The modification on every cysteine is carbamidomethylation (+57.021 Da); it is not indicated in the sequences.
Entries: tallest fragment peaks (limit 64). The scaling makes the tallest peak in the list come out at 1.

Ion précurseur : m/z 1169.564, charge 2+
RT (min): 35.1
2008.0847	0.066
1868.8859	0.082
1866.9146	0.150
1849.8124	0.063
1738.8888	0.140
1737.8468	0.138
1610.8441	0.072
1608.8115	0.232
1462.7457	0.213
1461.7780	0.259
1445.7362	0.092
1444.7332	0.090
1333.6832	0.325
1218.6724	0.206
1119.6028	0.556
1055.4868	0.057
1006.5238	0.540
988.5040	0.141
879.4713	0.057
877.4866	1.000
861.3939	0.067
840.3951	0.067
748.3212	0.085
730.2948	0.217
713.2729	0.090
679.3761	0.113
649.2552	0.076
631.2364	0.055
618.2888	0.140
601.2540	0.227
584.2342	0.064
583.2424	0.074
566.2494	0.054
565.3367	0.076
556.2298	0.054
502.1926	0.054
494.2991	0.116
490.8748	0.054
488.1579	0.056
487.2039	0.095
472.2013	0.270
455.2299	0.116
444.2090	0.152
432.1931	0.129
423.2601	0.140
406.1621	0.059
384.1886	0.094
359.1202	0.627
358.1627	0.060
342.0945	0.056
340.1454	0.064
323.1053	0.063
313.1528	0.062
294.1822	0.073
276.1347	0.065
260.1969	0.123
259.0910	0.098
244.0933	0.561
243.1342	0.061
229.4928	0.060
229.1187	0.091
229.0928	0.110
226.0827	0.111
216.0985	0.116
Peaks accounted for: 877.4866: y8+, 359.1202: b3+, 244.0933: b2+, 1119.6028: y10+, 1006.5238: y9+, 1333.6832: y12+, 472.2013: b4+, 1461.7780: y13+, 1608.8115: y14+, 601.2540: b5+, 730.2948: b6+, 1218.6724: y11+, 444.2090: a4+, 1866.9146: y16+, 988.5040: y9-H2O+, 618.2888: int. PTNAAY, 423.2601: y3+, 1737.8468: y15+, 260.1969: y2+, 216.0985: a2+, 494.2991: y4+, 679.3761: y6+, 226.0827: b2-H2O+, 259.0910: int. EE, 487.2039: int. EDIE, 384.1886: int. PTNA, 1445.7362: y13-NH3+ iso1, 229.1187: int. DI, 1444.7332: y13-NH3+, 713.2729: b6-NH3+, 565.3367: y5+, 583.2424: b5-H2O+, 276.1347: int. FQ, 313.1528: int. PTN, 243.1342: int. IE, 358.1627: int. EDI, 406.1621: int. EEF, 342.0945: b3-NH3+
Best hit: NEDIEEFQDVIEPTNAAYIK
Confidence in the match: 99%
Also possible: none in contention
Modifications: none
Calculated monoisotopic mass: 2337.1012 Da
Matched intensity: 79%
Cleavages seen: 16 of 19
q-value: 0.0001
Neutral mass: 2337.113 Da

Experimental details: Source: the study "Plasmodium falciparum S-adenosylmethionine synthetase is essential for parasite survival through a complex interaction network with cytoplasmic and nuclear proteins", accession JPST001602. Sample conditions: organism: Plasmodium falciparum; strain: NF54; extract: streptavidin pull-down of biotinylated proteins; method: nanoLC-MS/MS Orbitrap Exploris 480 DDA positive mode. Protein cleavage by trypsin. Fragmentation | HCD.